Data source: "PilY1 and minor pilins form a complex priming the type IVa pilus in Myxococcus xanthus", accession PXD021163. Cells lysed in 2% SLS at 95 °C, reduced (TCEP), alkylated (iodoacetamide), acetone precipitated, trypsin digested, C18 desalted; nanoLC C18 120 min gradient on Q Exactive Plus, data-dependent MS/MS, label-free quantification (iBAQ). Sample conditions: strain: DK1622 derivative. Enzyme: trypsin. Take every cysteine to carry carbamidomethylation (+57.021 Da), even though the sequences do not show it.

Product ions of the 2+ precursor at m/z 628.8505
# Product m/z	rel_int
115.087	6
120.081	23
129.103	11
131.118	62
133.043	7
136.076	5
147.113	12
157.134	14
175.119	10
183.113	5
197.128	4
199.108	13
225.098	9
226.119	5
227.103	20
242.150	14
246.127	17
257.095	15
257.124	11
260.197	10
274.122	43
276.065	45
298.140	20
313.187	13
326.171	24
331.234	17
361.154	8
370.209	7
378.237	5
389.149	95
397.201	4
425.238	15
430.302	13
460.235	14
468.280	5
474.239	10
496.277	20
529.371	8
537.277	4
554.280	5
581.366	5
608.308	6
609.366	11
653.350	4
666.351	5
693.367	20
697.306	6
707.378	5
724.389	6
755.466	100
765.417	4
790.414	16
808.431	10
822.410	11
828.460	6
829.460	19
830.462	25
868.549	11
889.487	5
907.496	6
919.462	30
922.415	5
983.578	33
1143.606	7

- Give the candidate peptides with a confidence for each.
  1. LCDIPEVVALK (almost certain, 99%)

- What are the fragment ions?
  129.10 y_1-H2O | 133.04 imm. C(cam) | 147.11 y_1 | 246.13 a_2 | 260.20 y_2 | 274.12 b_2 | 326.17 internal DIP | 331.23 y_3 | 361.15 a_3 | 378.24 y_7(2+) | 389.15 b_3 | 425.24 internal PEVV | 430.30 y_4 | 496.28 internal PEVVA | 529.37 y_5 | 755.47 y_7 | 868.55 y_8 | 983.58 y_9 | 1143.61 y_10